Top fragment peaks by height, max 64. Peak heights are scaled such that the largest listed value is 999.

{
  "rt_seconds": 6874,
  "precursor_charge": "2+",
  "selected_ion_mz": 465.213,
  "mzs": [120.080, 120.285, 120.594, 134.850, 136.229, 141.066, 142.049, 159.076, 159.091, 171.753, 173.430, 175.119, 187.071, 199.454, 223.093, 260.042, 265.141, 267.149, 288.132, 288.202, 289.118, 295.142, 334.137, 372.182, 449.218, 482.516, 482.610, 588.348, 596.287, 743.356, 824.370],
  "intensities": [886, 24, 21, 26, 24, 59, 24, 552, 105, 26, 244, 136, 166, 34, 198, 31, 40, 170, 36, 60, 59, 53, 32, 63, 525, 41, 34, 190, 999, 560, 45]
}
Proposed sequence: DAFFC[Carboxymethyl]LR (98%)
Chemical formula: C42H60N10O12S
Precursor neutral mass: 928.411 Da
Stretches of unproven order: D1-A2
Annotated peaks:
120.080 → imm F
159.076 → a2
175.119 → y1
187.071 → b2
267.149 → internal-FF-CO
288.202 → y2
295.142 → internal-FF
334.137 → b3
372.182 → y5^2
449.218 → y3
596.287 → y4
743.356 → y5

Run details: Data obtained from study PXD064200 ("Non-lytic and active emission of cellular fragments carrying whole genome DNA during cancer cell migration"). Sampled organism(s): Mus musculus. Proteolytic enzyme: trypsin. Instrument: Orbitrap Fusion.